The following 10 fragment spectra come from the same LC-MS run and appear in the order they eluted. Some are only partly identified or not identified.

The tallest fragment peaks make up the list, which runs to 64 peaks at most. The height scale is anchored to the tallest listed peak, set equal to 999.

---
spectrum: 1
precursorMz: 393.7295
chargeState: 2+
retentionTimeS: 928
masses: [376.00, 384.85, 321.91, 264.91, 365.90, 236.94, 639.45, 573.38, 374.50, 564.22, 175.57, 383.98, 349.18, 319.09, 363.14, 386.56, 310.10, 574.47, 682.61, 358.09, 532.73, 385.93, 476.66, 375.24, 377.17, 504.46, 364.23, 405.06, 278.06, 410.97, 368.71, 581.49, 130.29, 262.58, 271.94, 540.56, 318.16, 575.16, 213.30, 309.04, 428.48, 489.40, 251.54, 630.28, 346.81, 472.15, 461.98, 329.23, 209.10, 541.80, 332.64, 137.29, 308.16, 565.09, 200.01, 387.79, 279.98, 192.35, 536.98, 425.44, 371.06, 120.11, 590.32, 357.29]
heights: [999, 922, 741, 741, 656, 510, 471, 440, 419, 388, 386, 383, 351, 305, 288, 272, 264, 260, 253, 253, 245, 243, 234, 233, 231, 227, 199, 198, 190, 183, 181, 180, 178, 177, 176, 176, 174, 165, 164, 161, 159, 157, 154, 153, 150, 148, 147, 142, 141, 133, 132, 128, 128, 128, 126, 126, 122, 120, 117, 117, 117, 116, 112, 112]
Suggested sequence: unknown
Neutral mass: 785.444 Da

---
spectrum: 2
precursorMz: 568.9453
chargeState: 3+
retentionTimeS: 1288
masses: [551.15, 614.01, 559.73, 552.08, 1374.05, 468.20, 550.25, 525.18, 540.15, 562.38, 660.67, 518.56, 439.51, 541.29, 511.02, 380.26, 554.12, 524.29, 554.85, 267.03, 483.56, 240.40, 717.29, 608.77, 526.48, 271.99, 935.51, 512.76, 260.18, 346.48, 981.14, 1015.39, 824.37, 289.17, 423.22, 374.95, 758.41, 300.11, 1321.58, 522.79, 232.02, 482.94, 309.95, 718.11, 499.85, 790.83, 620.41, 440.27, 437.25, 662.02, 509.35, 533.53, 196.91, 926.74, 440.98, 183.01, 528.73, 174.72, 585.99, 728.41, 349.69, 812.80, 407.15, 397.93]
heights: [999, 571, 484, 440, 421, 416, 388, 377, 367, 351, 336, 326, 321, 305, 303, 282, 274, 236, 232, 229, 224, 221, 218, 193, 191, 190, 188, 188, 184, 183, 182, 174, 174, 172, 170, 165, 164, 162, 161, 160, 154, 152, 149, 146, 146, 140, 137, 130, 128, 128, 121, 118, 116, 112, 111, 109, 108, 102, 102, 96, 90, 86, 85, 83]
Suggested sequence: no reliable match
Neutral mass: 1703.814 Da

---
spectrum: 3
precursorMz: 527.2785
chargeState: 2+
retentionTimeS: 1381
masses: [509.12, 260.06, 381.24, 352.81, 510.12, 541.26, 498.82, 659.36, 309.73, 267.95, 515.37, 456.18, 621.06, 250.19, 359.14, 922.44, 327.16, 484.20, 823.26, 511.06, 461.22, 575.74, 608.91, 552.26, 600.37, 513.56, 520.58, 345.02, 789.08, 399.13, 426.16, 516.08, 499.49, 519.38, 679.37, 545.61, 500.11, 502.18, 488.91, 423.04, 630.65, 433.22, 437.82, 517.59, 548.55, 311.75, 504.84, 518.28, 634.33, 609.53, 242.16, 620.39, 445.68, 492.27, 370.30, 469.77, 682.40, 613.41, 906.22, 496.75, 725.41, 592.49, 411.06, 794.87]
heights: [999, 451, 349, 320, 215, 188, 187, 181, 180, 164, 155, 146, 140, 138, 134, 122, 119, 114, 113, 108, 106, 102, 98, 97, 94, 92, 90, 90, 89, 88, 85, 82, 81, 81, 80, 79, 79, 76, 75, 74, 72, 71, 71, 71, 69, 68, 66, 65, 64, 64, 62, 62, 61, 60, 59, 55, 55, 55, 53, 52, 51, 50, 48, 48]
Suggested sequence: no reliable match
Neutral mass: 1052.542 Da

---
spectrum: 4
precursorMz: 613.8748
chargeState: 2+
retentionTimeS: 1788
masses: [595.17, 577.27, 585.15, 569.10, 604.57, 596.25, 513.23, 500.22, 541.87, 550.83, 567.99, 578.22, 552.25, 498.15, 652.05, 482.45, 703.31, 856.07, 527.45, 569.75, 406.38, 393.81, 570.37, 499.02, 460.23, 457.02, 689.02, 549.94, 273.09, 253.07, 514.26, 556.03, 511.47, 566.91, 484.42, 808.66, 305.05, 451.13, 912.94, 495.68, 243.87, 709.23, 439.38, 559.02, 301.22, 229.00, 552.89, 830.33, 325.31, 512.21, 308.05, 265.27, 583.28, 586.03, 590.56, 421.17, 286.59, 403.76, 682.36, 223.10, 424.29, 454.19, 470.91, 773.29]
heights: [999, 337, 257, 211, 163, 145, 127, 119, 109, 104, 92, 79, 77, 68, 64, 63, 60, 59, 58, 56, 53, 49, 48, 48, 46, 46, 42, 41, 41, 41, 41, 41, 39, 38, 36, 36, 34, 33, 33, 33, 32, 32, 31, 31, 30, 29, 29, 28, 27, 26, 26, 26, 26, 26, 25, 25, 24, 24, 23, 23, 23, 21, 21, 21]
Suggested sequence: unidentified
Neutral mass: 1225.735 Da

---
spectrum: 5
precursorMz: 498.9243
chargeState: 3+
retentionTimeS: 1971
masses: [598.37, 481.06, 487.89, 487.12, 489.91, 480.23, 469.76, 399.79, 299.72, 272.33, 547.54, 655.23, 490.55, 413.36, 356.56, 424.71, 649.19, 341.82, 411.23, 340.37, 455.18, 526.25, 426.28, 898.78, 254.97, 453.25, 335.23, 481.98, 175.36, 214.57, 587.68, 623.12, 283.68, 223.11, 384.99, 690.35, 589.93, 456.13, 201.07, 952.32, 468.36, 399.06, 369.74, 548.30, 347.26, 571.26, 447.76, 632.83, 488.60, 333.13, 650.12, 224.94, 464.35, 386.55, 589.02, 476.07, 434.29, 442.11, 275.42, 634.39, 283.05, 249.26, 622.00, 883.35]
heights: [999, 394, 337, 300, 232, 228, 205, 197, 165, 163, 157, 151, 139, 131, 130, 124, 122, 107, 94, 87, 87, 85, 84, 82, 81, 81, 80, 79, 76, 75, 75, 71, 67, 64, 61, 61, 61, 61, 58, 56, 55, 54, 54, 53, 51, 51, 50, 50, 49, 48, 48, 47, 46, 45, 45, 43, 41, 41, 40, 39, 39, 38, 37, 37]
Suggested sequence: WLTPNGNWIHEK 95%
Cleavages seen: 8 of 11; Taxon: Trichococcus patagoniensis; Neutral mass: 1493.751 Da
Explained peaks: b6 2+ at 335.23, y5 2+ at 356.56, y3 at 413.36, b4-H2O at 480.23, y4 at 526.25, y9 2+ at 547.54, y10 2+ at 598.37, y11 2+ at 655.23, y7 at 883.35

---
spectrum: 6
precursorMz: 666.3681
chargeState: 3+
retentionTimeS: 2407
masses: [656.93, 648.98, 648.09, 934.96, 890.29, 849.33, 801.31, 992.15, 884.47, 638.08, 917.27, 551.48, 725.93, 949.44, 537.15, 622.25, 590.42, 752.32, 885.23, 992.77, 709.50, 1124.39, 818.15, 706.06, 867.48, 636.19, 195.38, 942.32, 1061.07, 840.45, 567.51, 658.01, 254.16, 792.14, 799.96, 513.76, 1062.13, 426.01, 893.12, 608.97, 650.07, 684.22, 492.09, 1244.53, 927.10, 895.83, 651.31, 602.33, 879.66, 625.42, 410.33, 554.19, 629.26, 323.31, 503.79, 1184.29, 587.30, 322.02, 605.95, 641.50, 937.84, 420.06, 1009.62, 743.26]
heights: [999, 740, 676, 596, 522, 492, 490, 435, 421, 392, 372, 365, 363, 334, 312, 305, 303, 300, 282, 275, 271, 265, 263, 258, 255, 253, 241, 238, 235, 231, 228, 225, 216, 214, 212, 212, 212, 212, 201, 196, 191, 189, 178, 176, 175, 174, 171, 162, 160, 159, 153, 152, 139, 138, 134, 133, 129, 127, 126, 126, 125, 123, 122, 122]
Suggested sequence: no confident match
Neutral mass: 1996.082 Da

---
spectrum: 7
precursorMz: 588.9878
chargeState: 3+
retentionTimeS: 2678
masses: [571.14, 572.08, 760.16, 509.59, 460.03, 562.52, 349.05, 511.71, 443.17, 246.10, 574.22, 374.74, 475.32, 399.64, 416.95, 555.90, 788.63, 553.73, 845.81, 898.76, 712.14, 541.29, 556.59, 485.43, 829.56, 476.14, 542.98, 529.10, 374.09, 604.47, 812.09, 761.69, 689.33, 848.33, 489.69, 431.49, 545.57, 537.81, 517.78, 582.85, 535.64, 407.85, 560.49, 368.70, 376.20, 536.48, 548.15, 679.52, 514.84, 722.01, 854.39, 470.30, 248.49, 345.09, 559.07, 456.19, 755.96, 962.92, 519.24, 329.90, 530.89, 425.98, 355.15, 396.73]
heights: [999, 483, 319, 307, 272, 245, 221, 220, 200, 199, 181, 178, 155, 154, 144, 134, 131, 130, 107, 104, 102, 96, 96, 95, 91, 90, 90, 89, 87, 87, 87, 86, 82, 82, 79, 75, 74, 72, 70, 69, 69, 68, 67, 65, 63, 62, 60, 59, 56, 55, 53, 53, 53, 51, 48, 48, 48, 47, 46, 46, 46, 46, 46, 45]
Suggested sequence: not identified
Neutral mass: 1763.942 Da

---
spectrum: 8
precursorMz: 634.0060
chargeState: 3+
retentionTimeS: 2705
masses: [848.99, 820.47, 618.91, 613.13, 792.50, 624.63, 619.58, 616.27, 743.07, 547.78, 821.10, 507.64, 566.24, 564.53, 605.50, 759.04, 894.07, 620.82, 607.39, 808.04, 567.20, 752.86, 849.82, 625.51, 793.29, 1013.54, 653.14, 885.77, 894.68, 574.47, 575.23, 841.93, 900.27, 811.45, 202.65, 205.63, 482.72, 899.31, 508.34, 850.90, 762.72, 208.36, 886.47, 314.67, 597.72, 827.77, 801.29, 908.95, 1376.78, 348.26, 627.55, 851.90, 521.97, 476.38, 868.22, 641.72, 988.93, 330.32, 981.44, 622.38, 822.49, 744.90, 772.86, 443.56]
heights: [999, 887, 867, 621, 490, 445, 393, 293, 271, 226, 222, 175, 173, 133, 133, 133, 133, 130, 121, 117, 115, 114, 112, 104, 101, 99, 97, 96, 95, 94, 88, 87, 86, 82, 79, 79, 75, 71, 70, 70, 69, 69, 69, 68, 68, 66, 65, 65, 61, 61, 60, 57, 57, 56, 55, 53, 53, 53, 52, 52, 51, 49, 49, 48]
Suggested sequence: unknown
Neutral mass: 1898.996 Da

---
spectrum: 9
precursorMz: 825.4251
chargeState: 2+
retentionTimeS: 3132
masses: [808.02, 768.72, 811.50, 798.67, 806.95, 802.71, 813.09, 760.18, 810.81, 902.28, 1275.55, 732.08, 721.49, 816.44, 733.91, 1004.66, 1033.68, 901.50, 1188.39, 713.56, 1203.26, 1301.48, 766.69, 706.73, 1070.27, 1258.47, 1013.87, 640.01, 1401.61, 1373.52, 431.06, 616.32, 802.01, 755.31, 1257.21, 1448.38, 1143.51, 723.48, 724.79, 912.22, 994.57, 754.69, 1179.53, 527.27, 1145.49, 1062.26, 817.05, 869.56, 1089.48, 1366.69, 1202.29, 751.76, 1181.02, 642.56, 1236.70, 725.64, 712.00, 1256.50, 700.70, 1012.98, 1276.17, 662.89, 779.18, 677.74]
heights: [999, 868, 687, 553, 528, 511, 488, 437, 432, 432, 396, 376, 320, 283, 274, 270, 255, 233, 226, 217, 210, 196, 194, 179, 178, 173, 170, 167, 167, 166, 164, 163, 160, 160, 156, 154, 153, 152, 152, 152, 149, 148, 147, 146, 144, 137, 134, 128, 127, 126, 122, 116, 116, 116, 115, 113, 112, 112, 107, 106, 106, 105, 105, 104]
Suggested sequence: no reliable match
Neutral mass: 1648.836 Da

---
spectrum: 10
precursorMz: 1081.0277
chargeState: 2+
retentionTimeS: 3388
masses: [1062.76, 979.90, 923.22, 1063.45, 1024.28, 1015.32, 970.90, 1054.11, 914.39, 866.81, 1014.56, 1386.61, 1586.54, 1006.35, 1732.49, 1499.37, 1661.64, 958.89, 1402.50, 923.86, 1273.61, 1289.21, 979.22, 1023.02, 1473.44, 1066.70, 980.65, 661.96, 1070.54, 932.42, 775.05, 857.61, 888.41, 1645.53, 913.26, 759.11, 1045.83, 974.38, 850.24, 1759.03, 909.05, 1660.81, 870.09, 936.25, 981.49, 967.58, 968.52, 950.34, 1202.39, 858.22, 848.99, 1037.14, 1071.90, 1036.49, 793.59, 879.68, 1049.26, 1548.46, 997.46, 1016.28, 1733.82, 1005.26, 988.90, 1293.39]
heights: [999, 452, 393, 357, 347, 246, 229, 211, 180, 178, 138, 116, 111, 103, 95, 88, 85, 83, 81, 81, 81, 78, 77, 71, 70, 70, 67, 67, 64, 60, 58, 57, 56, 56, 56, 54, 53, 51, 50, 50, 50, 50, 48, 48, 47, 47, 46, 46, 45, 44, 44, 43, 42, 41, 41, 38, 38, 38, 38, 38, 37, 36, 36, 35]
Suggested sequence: unknown
Neutral mass: 2160.041 Da

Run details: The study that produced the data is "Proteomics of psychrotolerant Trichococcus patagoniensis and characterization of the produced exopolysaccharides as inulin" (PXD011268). Taxon: Trichococcus patagoniensis. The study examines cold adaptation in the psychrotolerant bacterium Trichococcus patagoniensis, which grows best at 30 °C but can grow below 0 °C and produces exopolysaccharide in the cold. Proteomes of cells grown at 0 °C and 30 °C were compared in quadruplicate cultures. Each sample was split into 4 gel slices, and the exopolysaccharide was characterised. Protein cleavage by trypsin. The spectra come from LTQ Orbitrap, and fragmentation was by CID. Fragment masses are of low resolution, good to about 0.5 m/z.